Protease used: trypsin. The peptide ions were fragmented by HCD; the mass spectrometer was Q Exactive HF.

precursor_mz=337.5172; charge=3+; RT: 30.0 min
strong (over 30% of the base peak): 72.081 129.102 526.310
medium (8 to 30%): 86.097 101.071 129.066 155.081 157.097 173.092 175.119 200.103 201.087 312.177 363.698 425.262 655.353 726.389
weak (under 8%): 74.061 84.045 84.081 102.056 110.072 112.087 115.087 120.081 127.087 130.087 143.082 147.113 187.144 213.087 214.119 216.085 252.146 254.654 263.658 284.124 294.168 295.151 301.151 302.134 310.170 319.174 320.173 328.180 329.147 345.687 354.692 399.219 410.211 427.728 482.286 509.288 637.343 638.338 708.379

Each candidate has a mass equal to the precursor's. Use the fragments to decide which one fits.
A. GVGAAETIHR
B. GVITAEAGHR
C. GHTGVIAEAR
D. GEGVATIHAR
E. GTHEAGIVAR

GVGAAETIHR (A).

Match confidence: 99%
Peak annotations: 72.081 is Imm-V; 74.061 is Imm-T; 84.045 is Imm-E-H2O; 86.097 is Imm-L/I; 101.071 is internal GA-CO; 102.056 is Imm-E; 110.072 is Imm-H; 112.087 is Imm-R-NH3; 115.087 is internal AA-CO; 129.066 is internal GA; 129.102 is a2; 143.082 is internal AA; 157.097 is b2; 173.092 is internal AE-CO; 175.119 is y1; 200.103 is internal GAA; 201.087 is internal AE; 214.119 is b3; 254.654 is y4-H2O++; 263.658 is y4++; 284.124 is internal AET-H2O; 294.168 is y2-H2O; 295.151 is y2-NH3; 302.134 is internal AET; 312.177 is y2; 319.174 is y5-H2O++; 328.180 is y5++; 329.147 is internal GAAE; 354.692 is y6-H2O++; 363.698 is y6++; 399.219 is y7++; 425.262 is y3; 427.728 is y8++; 509.288 is y4-NH3; 526.310 is y4; 637.343 is y5-H2O; 655.353 is y5; 708.379 is y6-H2O; 726.389 is y6